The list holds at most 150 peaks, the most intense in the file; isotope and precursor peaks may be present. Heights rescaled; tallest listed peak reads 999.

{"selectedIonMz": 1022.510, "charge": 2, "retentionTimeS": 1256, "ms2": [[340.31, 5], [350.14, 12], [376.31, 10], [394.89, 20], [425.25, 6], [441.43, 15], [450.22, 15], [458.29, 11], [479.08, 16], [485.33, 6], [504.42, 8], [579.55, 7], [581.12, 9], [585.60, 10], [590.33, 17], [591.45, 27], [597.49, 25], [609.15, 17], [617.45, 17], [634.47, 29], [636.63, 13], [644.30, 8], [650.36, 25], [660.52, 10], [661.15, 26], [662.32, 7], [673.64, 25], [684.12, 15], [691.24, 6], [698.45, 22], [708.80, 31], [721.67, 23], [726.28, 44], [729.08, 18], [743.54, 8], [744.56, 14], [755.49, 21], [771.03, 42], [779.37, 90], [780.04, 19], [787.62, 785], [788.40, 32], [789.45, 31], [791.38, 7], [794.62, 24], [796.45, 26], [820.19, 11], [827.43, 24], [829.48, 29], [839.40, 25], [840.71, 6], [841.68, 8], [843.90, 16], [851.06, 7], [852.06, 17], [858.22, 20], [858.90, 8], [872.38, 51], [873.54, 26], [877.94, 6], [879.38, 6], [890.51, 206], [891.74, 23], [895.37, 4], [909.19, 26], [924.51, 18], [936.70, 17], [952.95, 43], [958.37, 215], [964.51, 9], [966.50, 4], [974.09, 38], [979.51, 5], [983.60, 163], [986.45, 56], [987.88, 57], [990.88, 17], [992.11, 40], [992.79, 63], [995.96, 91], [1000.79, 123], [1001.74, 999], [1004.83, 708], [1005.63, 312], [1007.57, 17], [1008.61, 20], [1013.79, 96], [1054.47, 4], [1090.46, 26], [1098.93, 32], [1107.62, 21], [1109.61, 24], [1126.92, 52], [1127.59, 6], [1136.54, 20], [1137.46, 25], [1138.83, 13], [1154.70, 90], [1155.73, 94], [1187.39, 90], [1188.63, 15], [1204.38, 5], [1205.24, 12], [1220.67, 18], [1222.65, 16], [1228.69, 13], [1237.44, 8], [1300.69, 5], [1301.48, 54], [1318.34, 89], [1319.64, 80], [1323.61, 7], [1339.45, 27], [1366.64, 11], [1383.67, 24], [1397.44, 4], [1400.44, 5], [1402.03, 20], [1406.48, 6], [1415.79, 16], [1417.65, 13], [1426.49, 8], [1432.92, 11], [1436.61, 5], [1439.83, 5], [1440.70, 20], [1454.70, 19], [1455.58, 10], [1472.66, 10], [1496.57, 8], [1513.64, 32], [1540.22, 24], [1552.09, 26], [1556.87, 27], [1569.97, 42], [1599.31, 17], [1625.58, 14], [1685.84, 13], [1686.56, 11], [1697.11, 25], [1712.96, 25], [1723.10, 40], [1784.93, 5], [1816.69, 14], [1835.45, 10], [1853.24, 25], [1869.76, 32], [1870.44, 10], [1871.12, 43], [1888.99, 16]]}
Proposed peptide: ELVEVRNNAETQANTAER
Estimated probability: 99%
Lower-ranked matches: none
Modified residues: none
Theoretical neutral mass: 2042.9981 Da
Bond coverage: 7 of 17
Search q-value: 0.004
Measured neutral mass: 2043.005 Da
Order taken from the database: L2-E4, V5-R6, A9-E10, T11-Q12, A13-E17
Interpreted peaks:
| m/z | ion |
|---|---|
| 661.15 | y6+ |
| 890.51 | y8+ |
| 1090.46 | y10+ |
| 1318.34 | y12+ |
| 787.62 | y14++ |
| 958.37 | y17++ |
| 726.28 | b6+ |
| 1154.70 | b10+ |
| 1383.67 | b12+ |
| 1869.76 | b17+ |
| 872.38 | y8-H2O+ |
| 1187.39 | y11-NH3+ |
| 1301.48 | y12-NH3+ |
| 1556.87 | y14-NH3+ |
| 1008.61 | b9-NH3+ |
| 1136.54 | b10-H2O+ |
| 1137.46 | b10-NH3+ |
| 698.45 | a6+ |
| 1013.79 | p-H2O++ |
| 662.32 | y6+ 13C |
| 873.54 | y8-H2O+ 13C |

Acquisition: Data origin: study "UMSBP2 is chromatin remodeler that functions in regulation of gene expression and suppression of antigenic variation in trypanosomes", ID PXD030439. The sample was prepared from Trypanosoma brucei. Cell lysate passed over TbUMSBP2 affinity column; high-salt eluates separated by SDS-PAGE, bands excised and trypsin-digested; peptides analysed by LC-MS/MS on LTQ Orbitrap. Sample conditions: material: cell lysate; treatment: affinity pull-down with TbUMSBP2 bait; extract: high-salt eluate, SDS-PAGE gel band, tryptic digest. Proteins were proteolysed with trypsin. These are CID spectra acquired on LTQ Orbitrap. Low-resolution MS/MS; allow 0.5 m/z on fragment masses.